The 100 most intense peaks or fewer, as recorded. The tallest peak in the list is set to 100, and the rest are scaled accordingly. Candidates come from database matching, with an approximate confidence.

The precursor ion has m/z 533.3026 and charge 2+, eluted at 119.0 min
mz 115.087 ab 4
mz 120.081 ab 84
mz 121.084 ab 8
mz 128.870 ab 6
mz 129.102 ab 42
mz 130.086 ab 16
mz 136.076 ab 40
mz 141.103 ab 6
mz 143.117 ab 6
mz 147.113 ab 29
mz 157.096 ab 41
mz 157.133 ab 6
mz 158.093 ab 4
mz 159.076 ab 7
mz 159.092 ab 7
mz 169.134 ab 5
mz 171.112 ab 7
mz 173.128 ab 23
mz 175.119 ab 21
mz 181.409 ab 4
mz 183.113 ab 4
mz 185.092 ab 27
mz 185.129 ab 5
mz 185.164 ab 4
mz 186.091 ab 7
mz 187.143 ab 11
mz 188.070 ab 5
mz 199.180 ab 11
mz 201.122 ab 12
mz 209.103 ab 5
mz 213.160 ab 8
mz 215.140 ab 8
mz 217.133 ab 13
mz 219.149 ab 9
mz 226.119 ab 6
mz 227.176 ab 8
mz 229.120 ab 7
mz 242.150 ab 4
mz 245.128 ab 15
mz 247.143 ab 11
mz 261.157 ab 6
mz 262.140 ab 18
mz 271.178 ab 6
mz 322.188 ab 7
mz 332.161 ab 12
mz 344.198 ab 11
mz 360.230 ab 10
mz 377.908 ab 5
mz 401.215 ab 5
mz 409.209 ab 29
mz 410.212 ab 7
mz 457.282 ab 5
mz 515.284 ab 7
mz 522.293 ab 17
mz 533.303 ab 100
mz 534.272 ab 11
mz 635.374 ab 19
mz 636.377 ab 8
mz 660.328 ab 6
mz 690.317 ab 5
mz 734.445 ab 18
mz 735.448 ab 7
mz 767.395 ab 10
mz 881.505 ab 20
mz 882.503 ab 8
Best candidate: SPFVLLFDK
Certainty: 0.99
Competing matches: none found
Modified residues: none | Chemical formula: C53H80N10O13 | Mass error: +0.0 ppm | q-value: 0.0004 | From protein: Chaperonin GroEL (groEL, Q1LQS4) | Position in protein: 217-225
Assigned peaks: 533.303: precursor^2; 120.081: F immonium; 129.102: y1-H2O; 157.096: a2; 409.209: y3; 147.113: y1; 185.092: b2; 881.505: y7; 635.374: y5; 734.445: y6; 262.140: y2; 522.293: y4; 130.086: y1-NH3; 245.128: int(PF); 217.133: int(PF-CO); 332.161: b3; 344.198: int(PFV); 247.143: int(FV); 199.180: int(LL-CO); 360.230: int(FVL); 219.149: int(FV-CO); 213.160: int(VL); 227.176: int(LL); 882.503: y7 13C; 121.084: F immonium 13C; 636.377: y5 13C; 410.212: y3 13C; 735.448: y6 13C; 457.282: int(PFVL); 185.164: int(VL-CO)

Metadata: Material from Cupriavidus metallidurans CH34 was analysed. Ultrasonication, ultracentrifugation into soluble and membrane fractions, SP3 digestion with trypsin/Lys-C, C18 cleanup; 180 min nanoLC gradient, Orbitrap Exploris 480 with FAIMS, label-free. Experimental condition: medium: Tris-buffered mineral salt medium with sodium gluconate. The protease used was trypsin. The spectra come from Orbitrap Exploris 480, and fragmentation was by HCD.